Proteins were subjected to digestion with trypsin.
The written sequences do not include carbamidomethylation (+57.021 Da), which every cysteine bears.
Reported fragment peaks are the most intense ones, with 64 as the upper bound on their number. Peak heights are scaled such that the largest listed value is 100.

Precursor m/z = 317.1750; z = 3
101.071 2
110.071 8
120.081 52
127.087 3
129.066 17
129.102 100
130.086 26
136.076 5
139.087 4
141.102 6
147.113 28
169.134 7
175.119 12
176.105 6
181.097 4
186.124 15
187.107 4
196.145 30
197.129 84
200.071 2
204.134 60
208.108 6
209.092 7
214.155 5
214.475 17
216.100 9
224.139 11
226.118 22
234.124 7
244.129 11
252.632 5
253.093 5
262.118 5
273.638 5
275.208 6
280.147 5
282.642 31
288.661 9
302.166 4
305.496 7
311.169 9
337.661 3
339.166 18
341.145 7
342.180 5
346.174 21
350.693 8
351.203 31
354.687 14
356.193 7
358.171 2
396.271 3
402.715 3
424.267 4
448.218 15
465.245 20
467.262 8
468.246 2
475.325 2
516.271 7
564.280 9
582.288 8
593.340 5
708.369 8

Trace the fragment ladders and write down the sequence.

Given a precursor m/z of 317.1750 and a charge of 3+, the neutral mass equals 948.503 Da.

We read the y series from the C-terminus, starting from water plus a proton (19.018):
y1 147.113: +128.095 = K
y2 204.134: +57.021 = G
y3 351.203: +147.069 = F
y4 465.245: +114.042 = N
y5 593.340: +128.095 = K
y6 708.369: +115.029 = D
Final y -> MH+: 241.14 = a gap, perhaps L/I + Q

Sequence with mass gaps: [gap 241.14]DKNFGK.

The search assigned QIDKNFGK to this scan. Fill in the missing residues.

241.14: QI, 241.143 by calculation
Calculated mass 948.503 Da; observed 948.503 Da.

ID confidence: 99%
Peak identities:
147.11  y1
204.13  y2
351.20  y3
176.11  y3^2
465.25  y4
593.34  y5
708.37  y6
354.69  y6^2
129.10  y1-18
130.09  y1-17
186.12  y2-18
187.11  y2-17
448.22  y4-17
288.66  y5-17^2
346.17  y6-17^2
402.72  y7-17^2
224.14  b2-18
339.17  b3-18
467.26  b4-18
468.25  b4-17
582.29  b5-17
101.07  a1
214.16  a2
311.17  parent-18^3
234.12  int(NF-28)
244.13  int(DK)
262.12  int(NF)
358.17  int(DKN)
120.08  Imm-F